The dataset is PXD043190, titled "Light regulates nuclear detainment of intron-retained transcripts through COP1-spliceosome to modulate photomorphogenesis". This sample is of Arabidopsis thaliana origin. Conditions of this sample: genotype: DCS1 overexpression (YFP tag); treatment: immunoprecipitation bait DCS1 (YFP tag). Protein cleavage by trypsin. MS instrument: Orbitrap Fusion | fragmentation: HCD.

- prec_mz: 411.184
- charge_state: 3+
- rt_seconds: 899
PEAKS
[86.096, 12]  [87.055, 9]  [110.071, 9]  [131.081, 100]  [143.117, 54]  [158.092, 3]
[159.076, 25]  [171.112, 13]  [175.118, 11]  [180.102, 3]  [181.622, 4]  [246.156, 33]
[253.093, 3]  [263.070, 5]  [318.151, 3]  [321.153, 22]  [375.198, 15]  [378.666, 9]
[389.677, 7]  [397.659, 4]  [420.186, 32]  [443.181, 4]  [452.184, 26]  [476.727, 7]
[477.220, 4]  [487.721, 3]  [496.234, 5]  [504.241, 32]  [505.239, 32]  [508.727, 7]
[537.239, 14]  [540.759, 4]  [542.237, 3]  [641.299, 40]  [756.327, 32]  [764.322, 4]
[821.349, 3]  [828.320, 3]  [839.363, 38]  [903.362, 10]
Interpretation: SAGIM[+15.9949]DHEEAR - 99%
Monoisotopic mass: 1230.5299 Da
Matched intensity: 91%
Measured neutral mass: 1230.530 Da
Peptide ends: one end was not made by the enzyme
Order not fixed by the main ion series: S1-A2
Assignments:
86.096: immonium L/I
110.071: immonium H
131.081: a2
143.117: int GI-CO
158.092: y1-NH3
159.076: b2
171.112: int GI
175.118: y1
246.156: y2
253.093: int DH
263.070: int M[+15.9949]D
318.151: int GIM[+15.9949]
321.153: y5 2+
375.198: y3
378.666: y6 2+
420.186: y7-CH4SO 2+
443.181: y7-H2O 2+
452.184: y7 2+
476.727: y8-CH4SO 2+
504.241: y4
505.239: y9-CH4SO 2+
508.727: y8 2+
537.239: y9 2+
641.299: y5
756.327: y6
839.363: y7-CH4SO
903.362: y7